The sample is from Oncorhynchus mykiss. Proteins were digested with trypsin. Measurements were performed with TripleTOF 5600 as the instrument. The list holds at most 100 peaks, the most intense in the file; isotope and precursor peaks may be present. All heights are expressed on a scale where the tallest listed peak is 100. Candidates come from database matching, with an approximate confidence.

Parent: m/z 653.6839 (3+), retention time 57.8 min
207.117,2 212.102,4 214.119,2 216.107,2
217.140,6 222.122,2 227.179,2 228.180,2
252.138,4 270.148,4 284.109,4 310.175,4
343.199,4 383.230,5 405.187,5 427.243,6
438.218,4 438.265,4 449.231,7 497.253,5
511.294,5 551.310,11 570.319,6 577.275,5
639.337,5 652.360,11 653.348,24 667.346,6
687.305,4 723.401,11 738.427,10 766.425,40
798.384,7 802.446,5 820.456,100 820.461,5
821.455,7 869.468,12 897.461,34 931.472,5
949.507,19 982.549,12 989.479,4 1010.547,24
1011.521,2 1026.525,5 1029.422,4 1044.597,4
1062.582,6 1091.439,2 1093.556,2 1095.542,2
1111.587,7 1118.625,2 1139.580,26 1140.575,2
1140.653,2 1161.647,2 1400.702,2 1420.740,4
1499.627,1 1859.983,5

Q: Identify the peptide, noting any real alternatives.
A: VNGRPLEMIEPATLQYK
ID confidence: secure

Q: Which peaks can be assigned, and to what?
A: y2 = 310.175 | y4 = 551.310 | y6 = 723.401 | y7 = 820.456 | y8 = 949.507 | y9 = 1062.582 | y16 = 1859.983 | b2 = 214.119 | b4 = 427.243 | b7 = 766.425 | b8 = 897.461 | b8++ = 449.231 | b9 = 1010.547 | b10 = 1139.580 | y7-H2O = 802.446 | y8-H2O = 931.472 | b9-NH3++ = 497.253 | a7 = 738.427 | a8 = 869.468 | a9 = 982.549 | a10 = 1111.587 | TLQ internal = 343.199 | PATL internal = 383.230 | y7 isotope = 821.455 | b10 isotope = 1140.575

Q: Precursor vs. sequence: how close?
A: The m/z calculates to 653.6838, so the error is +0.2 ppm.

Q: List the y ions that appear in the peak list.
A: y2, y4, y6, y7, y8, y9 and y16.

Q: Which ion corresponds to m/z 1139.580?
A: Identity of m/z 1139.580: b10 - the first 10 residues (VNGRPLEMIE), charge 1+.